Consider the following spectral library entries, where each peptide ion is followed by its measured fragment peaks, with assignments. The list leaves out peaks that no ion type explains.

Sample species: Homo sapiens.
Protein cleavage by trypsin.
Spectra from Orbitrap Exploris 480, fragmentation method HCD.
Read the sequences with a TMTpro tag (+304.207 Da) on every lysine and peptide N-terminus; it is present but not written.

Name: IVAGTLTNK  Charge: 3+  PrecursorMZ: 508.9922
141.0658/0.09[int(GT-H2O)] 159.0762/0.04[int(GT)] 187.1438/0.14[int(TL-CO)] 197.1280/0.04[int(TL-H2O)]
215.1388/0.11[int(TL)] 216.0976/0.06[int(TN)] 283.1849/0.06[y2++] 305.2139/0.43[whole tag]
325.1955/0.04[y3-NH3++] 381.2445/0.06[y4-H2O++] 390.3030/0.19[a1] 418.2978/0.70[b1]
451.3192/0.87[y1] 517.3660/0.93[b2] 548.3356/0.20[y2-NH3] 565.3619/1.00[y2]
588.4029/0.56[b3] 645.4246/0.85[b4] 648.3978/0.06[y3-H2O] 649.3831/0.16[y3-NH3]
666.4095/0.77[y3] 718.4775/0.19[a5] 728.4614/0.81[b5-H2O] 746.4718/0.95[b5]
779.4935/0.07[y4] 841.5444/0.08[b6-H2O] 859.5554/0.11[b6]
Estimated confidence: almost certain

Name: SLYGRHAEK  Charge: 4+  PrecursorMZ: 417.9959
110.0707/0.23[imm H] 136.0750/0.91[imm Y] 214.1286/0.05[int(GR)] 226.1626/0.02[y1++]
281.6787/0.05[y2-H2O++] 305.2129/0.37[whole tag] 340.1950/0.06[b6+++] 364.2497/0.13[a1]
377.1920/0.04[int(YGR)] 388.8843/0.06[y7+++] 392.2445/1.00[b1] 394.7314/0.03[y4++]
441.2599/0.27[b5++] 451.3178/0.40[y1] 477.3330/0.11[a2] 487.3176/0.07[b2-H2O]
492.2865/0.05[y6-H2O++] 492.7780/0.08[y6-NH3++] 501.2923/0.64[y6++] 505.3281/0.40[b2]
509.7889/0.26[b6++] 545.3085/0.07[b7++] 562.3494/0.07[y2-H2O] 573.8171/0.05[y7-H2O++]
574.3097/0.06[y7-NH3++] 580.3596/0.13[y2] 582.8231/0.63[y7++] 609.8284/0.07[b8++]
639.3666/0.05[y8++] 651.3965/0.08[y3] 788.4553/0.06[y4] 864.4859/0.03[b5-NH3]
881.5107/0.03[b5]
Estimated confidence: almost certain

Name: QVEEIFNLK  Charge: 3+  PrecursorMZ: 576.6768
120.0800/0.70[imm F] 200.1380/0.05[int(NL-CO)] 228.1326/0.02[int(NL)] 229.1169/0.02[int(VE)]
233.1631/0.02[int(IF-CO)] 234.1223/0.02[int(FN-CO)] 241.0802/0.04[int(EE-H2O)] 259.0908/0.07[int(EE)]
261.1580/0.02[int(IF)] 262.1170/0.10[int(FN)] 282.7039/0.01[y2++] 305.2124/0.11[whole tag]
358.1585/0.01[int(VEE)] 375.2001/0.02[int(IFN)] 405.2756/0.02[a1] 433.2702/0.27[b1]
451.3170/0.67[y1] 504.3440/0.02[a2] 515.3109/0.02[b2-NH3] 532.3380/0.27[b2]
564.4003/0.27[y2] 633.3827/0.02[a3] 661.3789/0.29[b3] 661.4176/0.09[y3-NH3]
678.4424/0.24[y3] 762.4267/0.09[a4] 772.4086/0.02[b4-H2O] 790.4207/1.00[b4]
808.4833/0.11[y4-NH3] 825.5094/0.12[y4] 875.5095/0.05[a5] 885.4942/0.02[b5-H2O]
903.5045/0.31[b5] 921.5616/0.01[y5-NH3] 1050.5706/0.04[b6] 1164.6129/0.03[b7]
Estimated confidence: almost certain